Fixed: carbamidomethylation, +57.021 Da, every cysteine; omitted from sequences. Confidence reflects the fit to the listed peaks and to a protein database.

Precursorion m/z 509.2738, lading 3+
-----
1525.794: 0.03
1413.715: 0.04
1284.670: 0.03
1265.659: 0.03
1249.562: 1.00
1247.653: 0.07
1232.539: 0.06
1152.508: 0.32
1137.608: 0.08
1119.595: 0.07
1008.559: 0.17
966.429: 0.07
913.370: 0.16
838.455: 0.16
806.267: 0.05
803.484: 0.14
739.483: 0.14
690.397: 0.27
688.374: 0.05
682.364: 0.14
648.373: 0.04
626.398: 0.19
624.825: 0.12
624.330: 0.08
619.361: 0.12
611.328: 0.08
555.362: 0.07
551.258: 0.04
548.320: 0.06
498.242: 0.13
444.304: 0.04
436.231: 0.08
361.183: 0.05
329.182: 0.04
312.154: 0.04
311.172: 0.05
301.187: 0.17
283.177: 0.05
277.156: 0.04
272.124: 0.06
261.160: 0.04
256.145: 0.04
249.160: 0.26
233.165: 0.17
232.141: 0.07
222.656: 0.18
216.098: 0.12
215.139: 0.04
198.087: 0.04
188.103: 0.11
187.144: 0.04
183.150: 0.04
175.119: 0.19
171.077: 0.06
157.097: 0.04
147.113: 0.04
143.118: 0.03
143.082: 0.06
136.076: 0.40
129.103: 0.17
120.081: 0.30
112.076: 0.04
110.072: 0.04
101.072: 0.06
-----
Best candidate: LFQEGLK[+27.9949]ALHEGR (probable, 90%)
Molecular formula: C68H108N20O20
Monoisotopic mass: 1524.8049 Da
Error: -3.5 ppm
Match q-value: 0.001
Protein: Sodium stibogluconate resistance protein (Tb07.27E10.660, Q57ZF5)
Protein positions: 15-27
Protein's organism: Trypanosoma brucei
Precursor neutral mass: 1524.800 Da
What each peak is:
-----
1525.794: 0.03 = ?
1413.715: 0.04 = ?
1284.670: 0.03 = ?
1265.659: 0.03 = y11
1249.562: 1.00 = ?
1247.653: 0.07 = y11-18
1232.539: 0.06 = ?
1152.508: 0.32 = ?
1137.608: 0.08 = y10
1119.595: 0.07 = y10-18
1008.559: 0.17 = y9
966.429: 0.07 = ?
913.370: 0.16 = ?
838.455: 0.16 = y7
806.267: 0.05 = ?
803.484: 0.14 = ?
739.483: 0.14 = ?
690.397: 0.27 = ?
688.374: 0.05 = b6
682.364: 0.14 = y6
648.373: 0.04 = ?
626.398: 0.19 = ?
624.825: 0.12 = y11-17(2+)
624.330: 0.08 = y11-18(2+)
619.361: 0.12 = ?
611.328: 0.08 = y5
555.362: 0.07 = ?
551.258: 0.04 = ?
548.320: 0.06 = ?
498.242: 0.13 = y4
444.304: 0.04 = ?
436.231: 0.08 = ?
361.183: 0.05 = y3
329.182: 0.04 = ?
312.154: 0.04 = ?
311.172: 0.05 = ?
301.187: 0.17 = ?
283.177: 0.05 = ?
277.156: 0.04 = ?
272.124: 0.06 = ?
261.160: 0.04 = b2
256.145: 0.04 = ?
249.160: 0.26 = ?
233.165: 0.17 = a2
232.141: 0.07 = y2
222.656: 0.18 = ?
216.098: 0.12 = ?
215.139: 0.04 = ?
198.087: 0.04 = ?
188.103: 0.11 = ?
187.144: 0.04 = ?
183.150: 0.04 = ?
175.119: 0.19 = y1
171.077: 0.06 = ?
157.097: 0.04 = ?
147.113: 0.04 = ?
143.118: 0.03 = ?
143.082: 0.06 = ?
136.076: 0.40 = ?
129.103: 0.17 = ?
120.081: 0.30 = Imm-F
112.076: 0.04 = ?
110.072: 0.04 = Imm-H
101.072: 0.06 = Imm-Q
-----

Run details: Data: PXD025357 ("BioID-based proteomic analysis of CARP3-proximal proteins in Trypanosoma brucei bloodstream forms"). The biological source of the sample is Trypanosoma brucei. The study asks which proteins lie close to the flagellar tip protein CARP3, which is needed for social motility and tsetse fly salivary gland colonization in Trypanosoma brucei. BioID streptavidin enrichment; short SDS-PAGE single band, reduction, alkylation, in-gel trypsin digest; nanoLC C18 108 min gradient on Q Exactive, positive mode, top-12 data-dependent HCD. The sample: material: cells; time: bloodstream form. Protease for the digest: trypsin. Analysis was carried out on Q Exactive. Processing: isotope clusters collapsed and converted to charge 1; other peaks left as measured.